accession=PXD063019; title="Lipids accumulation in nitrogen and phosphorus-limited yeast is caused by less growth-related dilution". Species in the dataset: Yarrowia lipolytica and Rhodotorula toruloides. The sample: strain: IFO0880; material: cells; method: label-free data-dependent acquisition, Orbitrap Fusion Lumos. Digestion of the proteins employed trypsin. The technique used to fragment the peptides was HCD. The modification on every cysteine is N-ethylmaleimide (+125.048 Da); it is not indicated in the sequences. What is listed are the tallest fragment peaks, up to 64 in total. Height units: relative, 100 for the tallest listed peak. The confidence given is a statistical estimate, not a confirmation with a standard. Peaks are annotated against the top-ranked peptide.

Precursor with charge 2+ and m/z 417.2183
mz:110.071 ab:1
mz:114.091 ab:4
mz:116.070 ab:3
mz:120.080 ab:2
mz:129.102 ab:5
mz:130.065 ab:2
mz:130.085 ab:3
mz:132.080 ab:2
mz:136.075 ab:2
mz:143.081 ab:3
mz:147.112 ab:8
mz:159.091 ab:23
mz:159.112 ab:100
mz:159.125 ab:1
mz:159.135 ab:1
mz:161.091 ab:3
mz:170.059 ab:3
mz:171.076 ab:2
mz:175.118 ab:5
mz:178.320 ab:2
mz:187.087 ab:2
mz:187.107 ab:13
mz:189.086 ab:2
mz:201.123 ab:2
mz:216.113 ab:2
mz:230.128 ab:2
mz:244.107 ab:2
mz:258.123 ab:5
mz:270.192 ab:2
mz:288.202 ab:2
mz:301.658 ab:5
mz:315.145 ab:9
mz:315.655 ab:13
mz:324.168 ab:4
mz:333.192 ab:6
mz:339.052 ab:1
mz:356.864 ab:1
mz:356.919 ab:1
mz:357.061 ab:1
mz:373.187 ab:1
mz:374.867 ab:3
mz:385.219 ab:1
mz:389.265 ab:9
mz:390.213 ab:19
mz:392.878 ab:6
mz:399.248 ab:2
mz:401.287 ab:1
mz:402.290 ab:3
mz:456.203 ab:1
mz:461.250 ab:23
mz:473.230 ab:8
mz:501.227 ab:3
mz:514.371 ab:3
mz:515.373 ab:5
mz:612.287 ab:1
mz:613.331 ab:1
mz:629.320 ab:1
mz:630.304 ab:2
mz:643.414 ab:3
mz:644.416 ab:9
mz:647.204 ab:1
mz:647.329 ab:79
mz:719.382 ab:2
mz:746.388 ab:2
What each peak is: 129.102 = y1-H2O; 130.085 = y1-NH3; 147.112 = y1; 159.091 = Imm-W; 159.112 = a2; 187.107 = b2; 216.113 = internal GW-CO; 230.128 = internal WA-CO; 244.107 = internal GW; 258.123 = internal WA; 315.145 = internal WAG; 315.655 = y5-NH3^2; 324.168 = y5^2; 333.192 = y2; 373.187 = b3; 390.213 = y3; 461.250 = y4; 501.227 = internal WAGW; 630.304 = y5-NH3; 647.329 = y5
Potential peptides:
- SVWAGWK (0.99)
Formula: C41H56N10O9
Error: -1.3 ppm